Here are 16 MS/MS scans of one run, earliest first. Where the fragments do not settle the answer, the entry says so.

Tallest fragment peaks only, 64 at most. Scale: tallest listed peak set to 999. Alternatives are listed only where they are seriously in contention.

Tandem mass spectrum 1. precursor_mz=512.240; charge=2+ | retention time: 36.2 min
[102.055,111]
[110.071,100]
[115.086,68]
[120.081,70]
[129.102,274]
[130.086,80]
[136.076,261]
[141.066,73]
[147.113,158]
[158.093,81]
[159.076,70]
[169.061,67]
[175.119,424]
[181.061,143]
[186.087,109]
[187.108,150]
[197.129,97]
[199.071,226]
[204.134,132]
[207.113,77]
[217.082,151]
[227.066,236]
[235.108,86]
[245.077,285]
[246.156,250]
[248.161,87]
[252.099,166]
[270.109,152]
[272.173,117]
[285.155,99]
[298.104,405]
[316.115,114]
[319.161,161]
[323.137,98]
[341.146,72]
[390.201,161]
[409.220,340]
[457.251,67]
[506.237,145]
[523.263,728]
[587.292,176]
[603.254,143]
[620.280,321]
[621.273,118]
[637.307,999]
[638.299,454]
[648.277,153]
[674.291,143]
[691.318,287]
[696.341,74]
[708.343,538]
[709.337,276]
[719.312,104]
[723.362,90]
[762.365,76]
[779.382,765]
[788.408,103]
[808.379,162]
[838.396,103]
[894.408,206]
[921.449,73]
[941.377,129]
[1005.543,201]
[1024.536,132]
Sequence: no peptide assigned
Seems to contain ions of: EDAANNYAR, 2+, precursor 512.23. Ions: y1 175.119; b2 245.077; y2 246.156; b3 316.115; y3 409.220; y4 523.263; y5 637.307; y6 708.343; y7 779.382; y8 894.408

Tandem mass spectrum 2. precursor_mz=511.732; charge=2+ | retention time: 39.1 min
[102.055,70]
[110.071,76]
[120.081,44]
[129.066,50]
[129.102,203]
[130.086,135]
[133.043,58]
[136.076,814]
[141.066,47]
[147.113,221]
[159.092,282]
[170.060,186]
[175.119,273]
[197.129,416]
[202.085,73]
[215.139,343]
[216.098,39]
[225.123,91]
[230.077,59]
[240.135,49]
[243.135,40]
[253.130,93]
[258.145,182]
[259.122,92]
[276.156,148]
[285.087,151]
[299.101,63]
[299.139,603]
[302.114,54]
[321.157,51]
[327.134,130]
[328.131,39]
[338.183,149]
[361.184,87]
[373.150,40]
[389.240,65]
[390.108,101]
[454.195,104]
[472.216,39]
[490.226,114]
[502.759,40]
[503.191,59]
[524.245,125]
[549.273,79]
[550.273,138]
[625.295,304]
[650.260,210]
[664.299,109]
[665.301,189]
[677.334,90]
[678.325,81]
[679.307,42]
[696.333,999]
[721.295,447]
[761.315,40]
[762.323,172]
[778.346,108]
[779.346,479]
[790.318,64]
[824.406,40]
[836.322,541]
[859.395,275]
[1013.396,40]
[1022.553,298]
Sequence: YYATGEYR
Match confidence: highly likely
Next best: n/a
PTMs: none
Bonds covered: 6 of 7
Protein: NADP-dependent oxidoreductase domain-containing protein (g.49735, A0A1B6EJL6)
Annotation: imm(E) 102.055; imm(Y) 136.076; y1 175.119; a2 299.139; y2-NH3 321.157; b2 327.134; y2 338.183; y4 524.245; y5 625.295; y6-H2O 678.325; y6-NH3 679.307; y6 696.333; y7 859.395

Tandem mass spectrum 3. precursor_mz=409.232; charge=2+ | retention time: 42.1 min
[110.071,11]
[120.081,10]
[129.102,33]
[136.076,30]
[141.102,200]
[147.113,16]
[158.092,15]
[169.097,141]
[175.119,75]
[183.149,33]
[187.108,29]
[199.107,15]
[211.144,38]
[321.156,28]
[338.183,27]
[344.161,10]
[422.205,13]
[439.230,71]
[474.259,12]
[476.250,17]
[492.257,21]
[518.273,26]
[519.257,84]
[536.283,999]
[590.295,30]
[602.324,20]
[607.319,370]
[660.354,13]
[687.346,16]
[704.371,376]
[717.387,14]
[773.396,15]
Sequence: LPAPTYR
Match confidence: about even
Next best: LPATPYR, less likely
Annotation under the best match: imm(Y) 136.076; int PA-CO 141.102; y1-NH3 158.092; int PA 169.097; y1 175.119; a2 183.149; int PT 199.107; b2 211.144; y2-NH3 321.156; y2 338.183; y3-NH3 422.205; y3 439.230; y4-H2O 518.273; y4-NH3 519.257; y4 536.283; y5-NH3 590.295; y5 607.319; y6-NH3 687.346; y6 704.371

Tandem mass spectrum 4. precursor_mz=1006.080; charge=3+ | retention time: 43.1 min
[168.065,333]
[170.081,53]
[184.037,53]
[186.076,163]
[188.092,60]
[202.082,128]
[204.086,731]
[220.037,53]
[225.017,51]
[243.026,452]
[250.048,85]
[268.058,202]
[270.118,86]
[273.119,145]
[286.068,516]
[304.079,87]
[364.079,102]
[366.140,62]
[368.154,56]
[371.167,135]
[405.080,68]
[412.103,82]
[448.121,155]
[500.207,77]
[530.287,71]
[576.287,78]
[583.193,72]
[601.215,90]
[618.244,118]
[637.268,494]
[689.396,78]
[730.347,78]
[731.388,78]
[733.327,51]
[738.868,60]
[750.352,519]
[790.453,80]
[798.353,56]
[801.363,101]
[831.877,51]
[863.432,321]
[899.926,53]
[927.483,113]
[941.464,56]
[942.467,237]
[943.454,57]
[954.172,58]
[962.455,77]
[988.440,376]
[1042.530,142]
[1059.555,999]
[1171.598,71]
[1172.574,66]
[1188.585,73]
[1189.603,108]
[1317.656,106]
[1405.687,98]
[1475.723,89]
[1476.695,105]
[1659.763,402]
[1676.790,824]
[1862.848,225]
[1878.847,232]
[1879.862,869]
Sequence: none found

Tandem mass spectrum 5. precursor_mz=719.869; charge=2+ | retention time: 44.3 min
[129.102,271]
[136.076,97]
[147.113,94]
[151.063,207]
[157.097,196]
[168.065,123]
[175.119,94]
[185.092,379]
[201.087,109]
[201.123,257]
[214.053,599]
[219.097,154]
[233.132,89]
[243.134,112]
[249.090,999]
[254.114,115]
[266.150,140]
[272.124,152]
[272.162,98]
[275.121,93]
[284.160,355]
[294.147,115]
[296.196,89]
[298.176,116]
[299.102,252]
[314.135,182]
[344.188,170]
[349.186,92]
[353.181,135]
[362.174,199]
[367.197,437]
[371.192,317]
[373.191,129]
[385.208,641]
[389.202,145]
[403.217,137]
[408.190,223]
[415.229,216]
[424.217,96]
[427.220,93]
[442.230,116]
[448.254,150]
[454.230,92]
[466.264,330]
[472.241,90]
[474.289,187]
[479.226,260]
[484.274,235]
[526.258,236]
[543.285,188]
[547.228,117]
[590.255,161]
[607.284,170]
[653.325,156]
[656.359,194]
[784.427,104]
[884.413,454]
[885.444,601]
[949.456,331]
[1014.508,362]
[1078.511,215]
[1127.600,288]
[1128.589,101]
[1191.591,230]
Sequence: (+42.01)-AAEIKPAPANSGDR
Match confidence: about even
Next best: n/a
Annotation: a2 157.097; y1 175.119; b2 185.092; b3 314.135; b4 427.220
Further peaks fit a co-eluting peptide: TM(+15.99)IETQIQANM(+15.99)K, 2+, precursor 720.35. Ions: y1 147.113; b2 249.090; y2 294.147; b3 362.174; y3 408.190; y4 479.226; y5 607.284

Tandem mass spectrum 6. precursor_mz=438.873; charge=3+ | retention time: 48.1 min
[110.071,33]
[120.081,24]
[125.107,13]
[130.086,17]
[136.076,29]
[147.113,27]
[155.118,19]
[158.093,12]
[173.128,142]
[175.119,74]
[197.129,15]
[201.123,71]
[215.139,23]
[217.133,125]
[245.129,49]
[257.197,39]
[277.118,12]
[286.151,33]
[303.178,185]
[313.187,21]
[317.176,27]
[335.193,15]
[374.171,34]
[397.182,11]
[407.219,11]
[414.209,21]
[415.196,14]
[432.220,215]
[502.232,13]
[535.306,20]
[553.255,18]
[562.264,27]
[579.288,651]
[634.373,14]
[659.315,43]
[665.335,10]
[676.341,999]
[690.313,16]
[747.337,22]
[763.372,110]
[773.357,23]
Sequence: IQYYGHC(+57.02)AFR
Match confidence: more likely than not
Next best: n/a
Annotation: imm(H) 110.071; imm(F) 120.081; imm(Y) 136.076; y1-NH3 158.093; y1 175.119; y6^2 374.171; y4 553.255; y5 690.313; y6 747.337

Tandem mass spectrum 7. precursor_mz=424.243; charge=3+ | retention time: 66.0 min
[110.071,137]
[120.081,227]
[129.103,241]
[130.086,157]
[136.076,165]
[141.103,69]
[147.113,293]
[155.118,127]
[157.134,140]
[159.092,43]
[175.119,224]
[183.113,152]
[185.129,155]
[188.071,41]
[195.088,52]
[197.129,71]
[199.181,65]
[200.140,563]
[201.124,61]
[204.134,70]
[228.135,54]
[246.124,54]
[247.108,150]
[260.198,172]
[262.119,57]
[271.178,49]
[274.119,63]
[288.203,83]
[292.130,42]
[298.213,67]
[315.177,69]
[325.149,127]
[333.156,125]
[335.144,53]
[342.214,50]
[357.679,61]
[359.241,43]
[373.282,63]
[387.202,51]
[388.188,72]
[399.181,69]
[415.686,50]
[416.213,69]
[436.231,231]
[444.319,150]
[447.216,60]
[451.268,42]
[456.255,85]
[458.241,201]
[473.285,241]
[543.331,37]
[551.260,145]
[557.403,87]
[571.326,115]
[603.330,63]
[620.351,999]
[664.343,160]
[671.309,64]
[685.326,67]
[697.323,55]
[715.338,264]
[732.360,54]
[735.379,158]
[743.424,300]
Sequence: no reliable match

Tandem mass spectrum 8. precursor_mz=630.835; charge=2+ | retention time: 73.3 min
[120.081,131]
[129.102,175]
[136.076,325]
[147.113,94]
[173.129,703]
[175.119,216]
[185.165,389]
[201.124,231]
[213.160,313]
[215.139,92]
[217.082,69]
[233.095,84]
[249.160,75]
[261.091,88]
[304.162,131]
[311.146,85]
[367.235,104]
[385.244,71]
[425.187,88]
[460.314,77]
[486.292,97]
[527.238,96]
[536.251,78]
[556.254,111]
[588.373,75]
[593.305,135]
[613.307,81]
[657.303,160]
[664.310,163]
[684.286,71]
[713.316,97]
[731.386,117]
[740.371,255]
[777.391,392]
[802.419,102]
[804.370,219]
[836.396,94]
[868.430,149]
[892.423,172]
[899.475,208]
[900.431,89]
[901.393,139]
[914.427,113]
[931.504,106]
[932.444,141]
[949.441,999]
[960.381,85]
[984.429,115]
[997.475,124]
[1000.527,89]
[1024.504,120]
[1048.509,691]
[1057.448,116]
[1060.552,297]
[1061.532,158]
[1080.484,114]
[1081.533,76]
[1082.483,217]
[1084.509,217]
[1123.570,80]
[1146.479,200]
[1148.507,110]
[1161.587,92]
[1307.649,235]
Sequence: VLVGDLQEMTR
Match confidence: almost certain
Next best: n/a
PTMs: none
Bonds covered: 8 of 10
Protein: Bee-milk protein (g.39202, A0A1B6F554)
Annotation: y1 175.119; a2 185.165; b2 213.160; y4 536.251; y5 664.310; y6 777.391; y7 892.423; y8 949.441; y9 1048.509; y10 1161.587

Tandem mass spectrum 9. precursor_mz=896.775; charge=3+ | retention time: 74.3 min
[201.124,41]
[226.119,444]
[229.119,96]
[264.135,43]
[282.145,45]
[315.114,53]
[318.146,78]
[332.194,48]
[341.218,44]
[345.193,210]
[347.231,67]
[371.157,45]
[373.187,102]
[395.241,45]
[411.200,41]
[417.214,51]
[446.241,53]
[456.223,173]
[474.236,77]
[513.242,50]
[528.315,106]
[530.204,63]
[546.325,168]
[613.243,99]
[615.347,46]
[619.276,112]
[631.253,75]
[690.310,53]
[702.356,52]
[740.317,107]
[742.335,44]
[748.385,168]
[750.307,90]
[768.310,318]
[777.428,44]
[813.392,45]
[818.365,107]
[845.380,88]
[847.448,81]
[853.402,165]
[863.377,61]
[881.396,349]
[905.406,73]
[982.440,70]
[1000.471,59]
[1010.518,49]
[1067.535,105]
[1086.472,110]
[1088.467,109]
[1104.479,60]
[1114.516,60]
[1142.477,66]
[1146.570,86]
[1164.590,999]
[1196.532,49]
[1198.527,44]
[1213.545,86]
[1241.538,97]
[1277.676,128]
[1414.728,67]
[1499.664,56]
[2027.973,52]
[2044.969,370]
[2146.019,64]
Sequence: unknown

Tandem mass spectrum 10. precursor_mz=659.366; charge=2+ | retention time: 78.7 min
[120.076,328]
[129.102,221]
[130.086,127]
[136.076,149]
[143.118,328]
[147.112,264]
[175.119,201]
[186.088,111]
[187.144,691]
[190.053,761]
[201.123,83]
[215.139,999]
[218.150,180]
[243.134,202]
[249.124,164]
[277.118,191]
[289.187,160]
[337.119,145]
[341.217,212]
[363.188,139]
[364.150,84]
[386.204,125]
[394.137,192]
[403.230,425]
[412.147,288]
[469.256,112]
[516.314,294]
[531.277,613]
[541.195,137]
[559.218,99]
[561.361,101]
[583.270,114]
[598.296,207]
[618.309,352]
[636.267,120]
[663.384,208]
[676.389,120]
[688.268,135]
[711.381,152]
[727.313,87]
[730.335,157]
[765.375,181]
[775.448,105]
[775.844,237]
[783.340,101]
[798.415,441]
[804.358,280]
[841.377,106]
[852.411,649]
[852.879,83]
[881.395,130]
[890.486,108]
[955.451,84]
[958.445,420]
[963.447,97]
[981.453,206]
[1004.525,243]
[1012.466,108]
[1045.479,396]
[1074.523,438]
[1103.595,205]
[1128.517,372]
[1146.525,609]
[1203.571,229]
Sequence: unassigned

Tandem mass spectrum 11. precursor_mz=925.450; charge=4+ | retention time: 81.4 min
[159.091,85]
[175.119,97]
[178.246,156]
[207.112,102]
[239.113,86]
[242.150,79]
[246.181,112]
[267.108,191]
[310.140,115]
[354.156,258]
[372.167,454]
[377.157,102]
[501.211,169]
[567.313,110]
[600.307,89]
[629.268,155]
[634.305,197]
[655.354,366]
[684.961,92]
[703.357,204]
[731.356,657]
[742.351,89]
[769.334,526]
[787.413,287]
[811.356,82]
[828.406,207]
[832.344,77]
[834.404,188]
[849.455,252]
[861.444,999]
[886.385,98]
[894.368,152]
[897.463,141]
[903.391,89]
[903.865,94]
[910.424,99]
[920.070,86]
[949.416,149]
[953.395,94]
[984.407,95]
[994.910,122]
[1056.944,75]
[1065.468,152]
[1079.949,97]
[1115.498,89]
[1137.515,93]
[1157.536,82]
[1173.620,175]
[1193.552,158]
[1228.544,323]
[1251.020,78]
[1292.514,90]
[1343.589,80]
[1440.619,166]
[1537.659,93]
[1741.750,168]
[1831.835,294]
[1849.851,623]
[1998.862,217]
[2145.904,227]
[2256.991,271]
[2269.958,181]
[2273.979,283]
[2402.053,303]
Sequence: no reliable match

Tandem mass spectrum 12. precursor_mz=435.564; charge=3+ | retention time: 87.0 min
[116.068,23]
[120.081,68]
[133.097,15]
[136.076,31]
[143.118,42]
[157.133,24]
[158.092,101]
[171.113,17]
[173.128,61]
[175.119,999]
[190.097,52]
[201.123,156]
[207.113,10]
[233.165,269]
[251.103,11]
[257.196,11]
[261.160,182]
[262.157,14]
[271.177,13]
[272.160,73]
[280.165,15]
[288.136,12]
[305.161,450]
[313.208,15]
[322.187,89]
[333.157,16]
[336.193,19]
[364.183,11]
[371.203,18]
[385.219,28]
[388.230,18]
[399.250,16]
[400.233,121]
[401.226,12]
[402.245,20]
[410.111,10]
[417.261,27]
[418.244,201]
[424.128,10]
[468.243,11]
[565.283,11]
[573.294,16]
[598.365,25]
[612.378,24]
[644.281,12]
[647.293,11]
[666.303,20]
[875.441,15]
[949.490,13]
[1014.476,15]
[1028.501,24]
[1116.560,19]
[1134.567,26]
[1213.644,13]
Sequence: unassigned

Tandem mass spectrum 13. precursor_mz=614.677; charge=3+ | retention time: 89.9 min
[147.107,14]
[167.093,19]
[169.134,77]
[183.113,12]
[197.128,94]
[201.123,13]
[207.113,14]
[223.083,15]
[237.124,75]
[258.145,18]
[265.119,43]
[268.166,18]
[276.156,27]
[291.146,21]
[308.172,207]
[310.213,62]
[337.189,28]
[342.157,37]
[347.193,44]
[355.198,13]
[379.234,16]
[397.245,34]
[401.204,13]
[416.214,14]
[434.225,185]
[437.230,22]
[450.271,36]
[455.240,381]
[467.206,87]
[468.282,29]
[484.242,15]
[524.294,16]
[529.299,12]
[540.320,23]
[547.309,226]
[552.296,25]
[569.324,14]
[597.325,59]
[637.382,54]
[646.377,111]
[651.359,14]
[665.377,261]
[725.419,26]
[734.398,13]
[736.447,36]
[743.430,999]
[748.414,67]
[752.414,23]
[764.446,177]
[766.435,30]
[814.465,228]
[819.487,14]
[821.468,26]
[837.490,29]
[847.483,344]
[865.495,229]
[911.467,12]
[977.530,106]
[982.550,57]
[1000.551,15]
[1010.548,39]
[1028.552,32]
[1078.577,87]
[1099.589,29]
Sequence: no reliable match

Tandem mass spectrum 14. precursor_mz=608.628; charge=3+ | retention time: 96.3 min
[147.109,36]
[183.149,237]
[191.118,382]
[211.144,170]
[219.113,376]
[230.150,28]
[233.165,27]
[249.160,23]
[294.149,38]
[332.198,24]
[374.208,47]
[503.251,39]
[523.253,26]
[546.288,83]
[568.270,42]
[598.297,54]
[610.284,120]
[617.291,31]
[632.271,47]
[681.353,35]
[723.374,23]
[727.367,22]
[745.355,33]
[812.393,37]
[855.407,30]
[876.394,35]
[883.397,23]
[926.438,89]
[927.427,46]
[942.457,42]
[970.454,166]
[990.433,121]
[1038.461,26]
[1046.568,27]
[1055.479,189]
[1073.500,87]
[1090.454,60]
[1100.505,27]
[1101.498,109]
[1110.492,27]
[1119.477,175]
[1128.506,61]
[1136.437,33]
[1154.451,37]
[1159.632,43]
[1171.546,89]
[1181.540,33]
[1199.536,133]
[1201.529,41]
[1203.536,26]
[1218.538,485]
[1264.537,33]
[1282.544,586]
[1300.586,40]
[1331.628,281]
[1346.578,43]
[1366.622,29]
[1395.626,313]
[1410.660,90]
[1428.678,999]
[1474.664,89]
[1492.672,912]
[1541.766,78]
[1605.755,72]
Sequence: unknown

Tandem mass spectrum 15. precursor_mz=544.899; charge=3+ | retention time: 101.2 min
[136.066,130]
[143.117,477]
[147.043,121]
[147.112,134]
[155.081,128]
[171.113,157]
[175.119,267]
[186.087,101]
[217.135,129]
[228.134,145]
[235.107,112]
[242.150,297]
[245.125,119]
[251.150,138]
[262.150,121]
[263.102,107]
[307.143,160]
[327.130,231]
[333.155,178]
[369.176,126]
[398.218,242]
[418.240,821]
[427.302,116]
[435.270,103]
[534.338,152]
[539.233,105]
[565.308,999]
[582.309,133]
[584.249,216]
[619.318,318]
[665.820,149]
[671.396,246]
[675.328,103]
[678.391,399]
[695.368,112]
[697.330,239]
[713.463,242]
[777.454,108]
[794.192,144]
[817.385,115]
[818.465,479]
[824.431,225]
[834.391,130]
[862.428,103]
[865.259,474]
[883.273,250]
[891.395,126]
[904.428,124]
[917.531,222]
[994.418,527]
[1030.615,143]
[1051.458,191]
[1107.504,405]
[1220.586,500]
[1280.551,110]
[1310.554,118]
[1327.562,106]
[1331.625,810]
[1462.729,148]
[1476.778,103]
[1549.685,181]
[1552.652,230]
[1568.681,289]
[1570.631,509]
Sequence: none found
Seems to contain ions of: GIIQLLC(+57.02)HLNYC(+57.02)K, 3+, precursor 544.62. Ions: y1 147.112; b2 171.113; y2 307.143; y4 584.249; y5 697.330; y6 834.391; y7 994.418; y8 1107.504; y9 1220.586

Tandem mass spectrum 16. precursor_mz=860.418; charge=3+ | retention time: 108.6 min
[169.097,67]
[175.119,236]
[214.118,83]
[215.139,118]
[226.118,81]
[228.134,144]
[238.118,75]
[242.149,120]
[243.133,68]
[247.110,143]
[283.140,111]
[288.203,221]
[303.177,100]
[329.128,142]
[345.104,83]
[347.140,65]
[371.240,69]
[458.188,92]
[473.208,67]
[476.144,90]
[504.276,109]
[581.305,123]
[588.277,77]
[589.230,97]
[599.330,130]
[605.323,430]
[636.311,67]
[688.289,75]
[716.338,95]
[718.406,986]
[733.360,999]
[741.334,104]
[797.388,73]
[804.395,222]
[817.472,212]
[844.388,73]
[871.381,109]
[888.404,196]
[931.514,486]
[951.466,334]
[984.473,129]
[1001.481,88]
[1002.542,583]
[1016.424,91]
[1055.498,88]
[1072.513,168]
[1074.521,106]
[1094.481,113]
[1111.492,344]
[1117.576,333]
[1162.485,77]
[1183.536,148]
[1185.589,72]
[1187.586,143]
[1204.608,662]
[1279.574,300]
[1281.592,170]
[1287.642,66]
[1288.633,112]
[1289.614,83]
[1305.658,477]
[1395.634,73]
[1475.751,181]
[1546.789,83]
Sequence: none found
Seems to contain ions of: LNDDMVC(+57.02)SVAGITSDANVLTSELR, 3+, precursor 860.75. Ions: y1 175.119; b2 228.134; y2 288.203; b4 458.188; y4 504.276; b5 589.230; y5 605.323; y6 718.406; y7 817.472; y8 931.514; b11 1162.485; y12 1305.658

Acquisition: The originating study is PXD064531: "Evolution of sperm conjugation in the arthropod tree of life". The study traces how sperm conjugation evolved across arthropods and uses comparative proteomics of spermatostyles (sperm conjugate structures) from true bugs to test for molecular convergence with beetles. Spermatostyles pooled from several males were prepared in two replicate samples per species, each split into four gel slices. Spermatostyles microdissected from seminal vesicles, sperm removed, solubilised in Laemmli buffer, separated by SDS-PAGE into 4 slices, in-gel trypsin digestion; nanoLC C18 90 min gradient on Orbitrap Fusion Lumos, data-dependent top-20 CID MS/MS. Conditions of this sample: organism: Cuerna striata; material: spermatostyles (pooled from several males); extract: SDS-PAGE gel slice, in-gel tryptic digest; fraction: gel slice 3. Protease used: trypsin. The spectra were recorded on Orbitrap Fusion Lumos.